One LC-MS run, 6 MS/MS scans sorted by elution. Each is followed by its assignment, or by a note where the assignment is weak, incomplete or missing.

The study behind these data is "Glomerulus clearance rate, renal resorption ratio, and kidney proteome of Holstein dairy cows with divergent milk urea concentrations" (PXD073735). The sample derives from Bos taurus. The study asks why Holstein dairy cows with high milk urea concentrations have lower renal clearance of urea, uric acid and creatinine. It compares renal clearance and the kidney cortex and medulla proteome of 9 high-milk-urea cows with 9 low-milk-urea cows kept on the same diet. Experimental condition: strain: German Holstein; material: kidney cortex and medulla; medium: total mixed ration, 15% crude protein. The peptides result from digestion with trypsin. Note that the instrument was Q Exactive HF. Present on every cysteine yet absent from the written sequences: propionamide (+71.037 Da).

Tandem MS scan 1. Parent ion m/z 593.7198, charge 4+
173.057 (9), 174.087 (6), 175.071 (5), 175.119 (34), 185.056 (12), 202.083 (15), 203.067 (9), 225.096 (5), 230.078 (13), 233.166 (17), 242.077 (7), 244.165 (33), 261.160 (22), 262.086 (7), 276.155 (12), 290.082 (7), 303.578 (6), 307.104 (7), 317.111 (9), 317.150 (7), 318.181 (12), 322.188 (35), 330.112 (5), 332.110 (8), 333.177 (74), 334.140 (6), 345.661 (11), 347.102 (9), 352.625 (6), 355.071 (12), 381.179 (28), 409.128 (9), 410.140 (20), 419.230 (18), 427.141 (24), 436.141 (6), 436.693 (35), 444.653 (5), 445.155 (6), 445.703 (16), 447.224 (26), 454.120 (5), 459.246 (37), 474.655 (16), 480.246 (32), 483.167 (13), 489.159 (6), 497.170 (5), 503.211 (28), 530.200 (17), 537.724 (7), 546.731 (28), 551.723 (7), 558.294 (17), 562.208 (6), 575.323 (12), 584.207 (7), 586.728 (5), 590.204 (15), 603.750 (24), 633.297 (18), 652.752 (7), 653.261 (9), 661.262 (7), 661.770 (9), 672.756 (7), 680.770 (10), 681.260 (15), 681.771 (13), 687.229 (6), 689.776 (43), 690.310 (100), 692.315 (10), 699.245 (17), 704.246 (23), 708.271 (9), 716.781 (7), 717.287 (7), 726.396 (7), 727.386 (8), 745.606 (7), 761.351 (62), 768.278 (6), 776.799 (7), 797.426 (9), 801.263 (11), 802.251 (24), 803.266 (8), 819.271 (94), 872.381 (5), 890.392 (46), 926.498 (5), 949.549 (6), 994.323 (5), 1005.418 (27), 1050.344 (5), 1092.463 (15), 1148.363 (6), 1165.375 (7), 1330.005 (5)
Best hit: CDHYNDCGDNSDEAGCHFR picked at isotope +1 0.99
Elemental formula: C93H131N31O37S3
Cleavages seen: 17 of 18
Taxon: Bos taurus
Matched peaks: y1 at 175.119, y2 at 322.188, y3 at 459.246, y4 at 633.297, y4++ at 317.150, y5 at 690.310, y5++ at 345.661, y6 at 761.351, y6++ at 381.179, y7 at 890.392, y7++ at 445.703, y8 at 1005.418, y8++ at 503.211, y9 at 1092.463, y9++ at 546.731, y10++ at 603.750, y11++ at 661.262, y12++ at 689.776, y13++ at 776.799, b2 at 290.082, b3 at 427.141, b4 at 590.204, b5 at 704.246, b5++ at 352.625, b6 at 819.271, b6++ at 410.140, b7++ at 497.170, b8 at 1050.344, b9 at 1165.375, y7-H2O at 872.381, y7-H2O++ at 436.693, y9-H2O++ at 537.724, y11-NH3++ at 652.752, y12-H2O++ at 680.770, y12-NH3++ at 681.260, y13-NH3++ at 768.278, b3-H2O at 409.128, b5-NH3 at 687.229, b6-H2O at 801.263, b6-NH3 at 802.251, a2 at 262.086, a4 at 562.208, internal GD at 173.057, internal NS-CO at 174.087, internal SD-CO at 175.071, internal SD-H2O at 185.056, internal NS at 202.083, internal SD at 203.067, internal ND at 230.078, internal DNS at 317.111, internal SDE at 332.110, internal DCG at 347.102, internal DHYN at 530.200, y11++ isotope at 661.770

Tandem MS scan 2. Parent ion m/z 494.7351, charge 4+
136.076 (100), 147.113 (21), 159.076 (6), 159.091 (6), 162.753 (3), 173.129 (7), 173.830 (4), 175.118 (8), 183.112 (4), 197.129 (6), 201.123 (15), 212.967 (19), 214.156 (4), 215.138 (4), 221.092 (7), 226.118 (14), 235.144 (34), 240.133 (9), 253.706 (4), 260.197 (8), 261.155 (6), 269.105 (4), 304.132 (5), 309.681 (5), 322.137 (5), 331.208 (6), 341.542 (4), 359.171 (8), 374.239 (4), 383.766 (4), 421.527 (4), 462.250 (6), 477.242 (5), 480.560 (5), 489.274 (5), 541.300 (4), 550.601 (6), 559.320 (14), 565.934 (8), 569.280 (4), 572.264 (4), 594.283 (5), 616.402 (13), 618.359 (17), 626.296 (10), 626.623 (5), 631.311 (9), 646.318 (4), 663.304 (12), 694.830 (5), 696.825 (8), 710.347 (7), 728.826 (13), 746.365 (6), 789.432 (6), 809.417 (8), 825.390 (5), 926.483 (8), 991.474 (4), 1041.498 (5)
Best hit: VYGTVMHM[Oxidation]N[Deamidated]HGNPFNLK 0.75; else VYGTVM[Oxidation]HMN[Deamidated]HGNPFNLK 0.05
The doubt is over which residue is modified.
Matched peaks (first sequence): y1 at 147.113, y2 at 260.197, y3 at 374.239, y4++ at 261.155, y5 at 618.359, y5++ at 309.681, y7 at 789.432, y8 at 926.483, y9 at 1041.498, y11++ at 663.304, y12++ at 728.826, y16+++ at 626.296, y11-CH4SO++ at 631.311, y12-CH4SO++ at 696.825, a2 at 235.144, internal GT at 159.076, internal TV-CO at 173.129, internal TV-H2O at 183.112, internal TV at 201.123, internal YG at 221.092, internal MH at 269.105, internal YGT at 322.137, internal NPF at 359.171, imm. Y at 136.076

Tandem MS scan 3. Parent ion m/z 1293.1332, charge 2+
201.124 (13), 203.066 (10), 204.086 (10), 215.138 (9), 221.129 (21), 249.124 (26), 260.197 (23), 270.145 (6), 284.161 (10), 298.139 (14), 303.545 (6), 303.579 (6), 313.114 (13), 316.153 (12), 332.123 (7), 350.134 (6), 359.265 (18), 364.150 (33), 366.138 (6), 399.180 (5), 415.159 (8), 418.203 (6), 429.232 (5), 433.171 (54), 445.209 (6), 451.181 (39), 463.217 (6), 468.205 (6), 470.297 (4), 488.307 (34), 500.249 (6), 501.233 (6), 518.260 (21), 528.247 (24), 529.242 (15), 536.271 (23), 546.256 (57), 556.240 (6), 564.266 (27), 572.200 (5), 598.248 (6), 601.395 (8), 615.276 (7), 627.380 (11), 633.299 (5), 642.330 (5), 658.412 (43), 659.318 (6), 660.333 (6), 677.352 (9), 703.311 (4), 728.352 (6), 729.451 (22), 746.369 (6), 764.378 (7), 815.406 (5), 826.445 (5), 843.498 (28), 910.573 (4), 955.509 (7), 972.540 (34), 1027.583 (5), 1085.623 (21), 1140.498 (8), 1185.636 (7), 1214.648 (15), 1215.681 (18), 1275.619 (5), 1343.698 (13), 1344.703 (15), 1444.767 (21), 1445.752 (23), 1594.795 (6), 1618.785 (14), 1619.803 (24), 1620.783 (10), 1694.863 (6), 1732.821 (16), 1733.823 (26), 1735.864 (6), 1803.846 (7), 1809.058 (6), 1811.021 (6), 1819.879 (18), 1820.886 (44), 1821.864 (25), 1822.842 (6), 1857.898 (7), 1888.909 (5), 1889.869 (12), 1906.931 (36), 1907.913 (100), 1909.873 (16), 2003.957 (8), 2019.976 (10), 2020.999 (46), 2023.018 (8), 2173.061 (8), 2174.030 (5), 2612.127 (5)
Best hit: TFDSIISSNCTEELENAGIEVLK picked at isotope +2 0.90; else TFDSIISSN[Deamidated]CTEELENAGIEVLK picked at isotope +1 0.05
A deamidated peptide is hard to tell from a heavier isotope of the unmodified one.
Elemental formula: C110H179N27O42S
Cleavages seen: 20 of 22
Taxon: Bos taurus
Matched peaks (first sequence): y2 at 260.197, y3 at 359.265, y4 at 488.307, y5 at 601.395, y6 at 658.412, y7 at 729.451, y8 at 843.498, y9 at 972.540, y10 at 1085.623, y11 at 1214.648, y12 at 1343.698, y13 at 1444.767, y14 at 1618.785, y15 at 1732.821, y16 at 1819.879, y17 at 1906.931, y18 at 2019.976, b2 at 249.124, b3 at 364.150, b4 at 451.181, b5 at 564.266, b6 at 677.352, b7 at 764.378, y4-H2O at 470.297, y9-NH3 at 955.509, y17-H2O at 1888.909, y17-NH3 at 1889.869, b4-H2O at 433.171, b5-H2O at 546.256, b7-H2O at 746.369, a2 at 221.129, a5 at 536.271, internal SI at 201.124, internal DS at 203.066, internal FDS-H2O at 332.123, internal FDS at 350.134, internal DSII at 429.232, internal FDSI at 463.217, y12 isotope at 1344.703, y15 isotope at 1733.823, y16 isotope at 1820.886

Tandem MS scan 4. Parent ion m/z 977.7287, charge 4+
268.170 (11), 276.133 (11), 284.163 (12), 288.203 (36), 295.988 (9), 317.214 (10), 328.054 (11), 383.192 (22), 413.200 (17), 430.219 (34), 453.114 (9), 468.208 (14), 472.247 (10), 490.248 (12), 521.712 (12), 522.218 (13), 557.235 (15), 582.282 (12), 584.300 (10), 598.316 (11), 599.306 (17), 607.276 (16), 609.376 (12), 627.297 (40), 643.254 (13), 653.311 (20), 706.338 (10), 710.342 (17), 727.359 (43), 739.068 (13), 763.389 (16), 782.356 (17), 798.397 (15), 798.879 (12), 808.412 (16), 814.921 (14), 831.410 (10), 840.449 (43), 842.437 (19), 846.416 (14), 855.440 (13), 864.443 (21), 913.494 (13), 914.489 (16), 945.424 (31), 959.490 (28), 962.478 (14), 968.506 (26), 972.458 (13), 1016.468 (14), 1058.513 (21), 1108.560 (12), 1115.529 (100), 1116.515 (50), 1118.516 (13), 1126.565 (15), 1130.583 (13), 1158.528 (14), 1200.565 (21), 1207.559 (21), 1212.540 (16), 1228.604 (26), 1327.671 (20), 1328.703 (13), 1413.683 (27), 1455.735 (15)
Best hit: QIQDLEIPSVEVDPCGDAQAAAEGAVLGLYEYDDLK picked at isotope +2 0.90
Elemental formula: C170H265N41O62S
Cleavages seen: 12 of 35
Taxon: Bos taurus
Matched peaks: y4 at 490.248, y5 at 653.311, y6 at 782.356, y7 at 945.424, y8 at 1058.513, y9 at 1115.529, y10 at 1228.604, y11 at 1327.671, y13 at 1455.735, b5 at 598.316, b6 at 727.359, b7 at 840.449, y4-H2O at 472.247, b4-NH3 at 468.208, b6-NH3 at 710.342, internal PSVE at 413.200, internal PSVEVD at 627.297

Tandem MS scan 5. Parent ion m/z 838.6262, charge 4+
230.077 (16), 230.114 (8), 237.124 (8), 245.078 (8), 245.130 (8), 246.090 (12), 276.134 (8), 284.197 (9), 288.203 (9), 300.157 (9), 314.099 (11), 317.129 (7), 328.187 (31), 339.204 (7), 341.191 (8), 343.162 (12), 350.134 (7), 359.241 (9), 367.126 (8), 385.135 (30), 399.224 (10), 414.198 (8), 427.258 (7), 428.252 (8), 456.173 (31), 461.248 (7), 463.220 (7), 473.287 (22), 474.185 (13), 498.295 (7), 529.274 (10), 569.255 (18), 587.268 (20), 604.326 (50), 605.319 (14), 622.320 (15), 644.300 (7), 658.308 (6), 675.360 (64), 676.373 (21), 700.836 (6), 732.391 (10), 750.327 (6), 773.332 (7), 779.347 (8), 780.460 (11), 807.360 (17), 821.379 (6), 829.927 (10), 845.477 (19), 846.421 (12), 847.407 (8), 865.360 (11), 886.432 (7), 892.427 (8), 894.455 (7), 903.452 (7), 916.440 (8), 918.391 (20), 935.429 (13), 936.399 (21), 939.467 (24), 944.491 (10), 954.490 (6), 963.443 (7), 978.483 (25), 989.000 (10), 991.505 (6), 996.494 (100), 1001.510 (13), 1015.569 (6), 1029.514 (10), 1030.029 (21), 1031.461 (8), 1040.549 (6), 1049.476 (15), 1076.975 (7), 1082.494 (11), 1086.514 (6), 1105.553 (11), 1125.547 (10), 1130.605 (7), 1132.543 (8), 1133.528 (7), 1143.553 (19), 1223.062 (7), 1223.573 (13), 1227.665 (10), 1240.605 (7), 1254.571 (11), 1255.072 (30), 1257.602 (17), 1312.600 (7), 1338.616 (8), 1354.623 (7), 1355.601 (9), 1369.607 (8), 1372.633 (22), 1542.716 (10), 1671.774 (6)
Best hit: EDSAALYDAIMNAGQEEGIDNFGTYAMNALR picked at isotope +1 0.45; else EDSAALYDAIMN[Deamidated]AGQEEGIDNFGTYAMNALR 0.40; else EDSAALYDAIMNAGQ[Deamidated]EEGIDNFGTYAMNALR 0.10
A deamidated peptide is hard to tell from a heavier isotope of the unmodified one.
Taxon: Bos taurus
Matched peaks (first sequence): y2 at 288.203, y3 at 359.241, y4 at 473.287, y5 at 604.326, y6 at 675.360, y8 at 939.467, y9 at 996.494, y10 at 1143.553, y11 at 1257.602, y12 at 1372.633, y14 at 1542.716, y15 at 1671.774, b2 at 245.078, b5 at 474.185, b6 at 587.268, b7 at 750.327, b8 at 865.360, b9 at 936.399, b10 at 1049.476, y9-H2O at 978.483, y10-H2O at 1125.547, y12-H2O at 1354.623, y12-NH3 at 1355.601, y20-H2O++ at 1076.975, b3-H2O at 314.099, b4-H2O at 385.135, b5-H2O at 456.173, b6-H2O at 569.255, b9-H2O at 918.391, b10-H2O at 1031.461, internal DN at 230.077, internal SAA at 230.114, internal IM at 245.130, internal MN at 246.090, internal DAI at 300.157, internal MNA at 317.129, internal IDN at 343.162, internal YDA at 350.134, internal ALYD at 463.220

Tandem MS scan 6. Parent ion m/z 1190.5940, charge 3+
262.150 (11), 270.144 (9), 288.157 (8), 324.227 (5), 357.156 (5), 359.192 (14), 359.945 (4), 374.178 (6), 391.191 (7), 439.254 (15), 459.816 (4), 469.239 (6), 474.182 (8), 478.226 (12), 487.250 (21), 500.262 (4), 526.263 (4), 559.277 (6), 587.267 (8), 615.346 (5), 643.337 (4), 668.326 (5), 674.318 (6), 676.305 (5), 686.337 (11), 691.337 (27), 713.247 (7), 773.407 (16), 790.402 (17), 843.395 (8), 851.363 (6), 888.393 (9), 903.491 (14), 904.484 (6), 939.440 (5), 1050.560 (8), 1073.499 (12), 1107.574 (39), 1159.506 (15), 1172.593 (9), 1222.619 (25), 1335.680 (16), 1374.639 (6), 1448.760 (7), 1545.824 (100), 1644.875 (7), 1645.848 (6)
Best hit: SSLAQPQMMVVSDVGDMFVPLLDGFLVNVSESR picked at isotope +2 0.99
Elemental formula: C156H251N39O50S3
Cleavages seen: 20 of 32
Taxon: Bos taurus
Matched peaks: y2 at 262.150, y3 at 391.191, y4 at 478.226, y6 at 691.337, y7 at 790.402, y8 at 903.491, y9 at 1050.560, y10 at 1107.574, y11 at 1222.619, y12 at 1335.680, y13 at 1448.760, y14 at 1545.824, y14++ at 773.407, y15 at 1644.875, b3 at 288.157, b4 at 359.192, b5 at 487.250, b8 at 843.395, b10 at 1073.499, b11 at 1172.593, b13 at 1374.639, y5-H2O at 559.277, y6-NH3 at 674.318, b3-H2O at 270.144, b5-H2O at 469.239, internal PLL at 324.227, internal PQM at 357.156, internal PLLD at 439.254, internal PQMMV at 587.267, internal PQMMVV at 686.337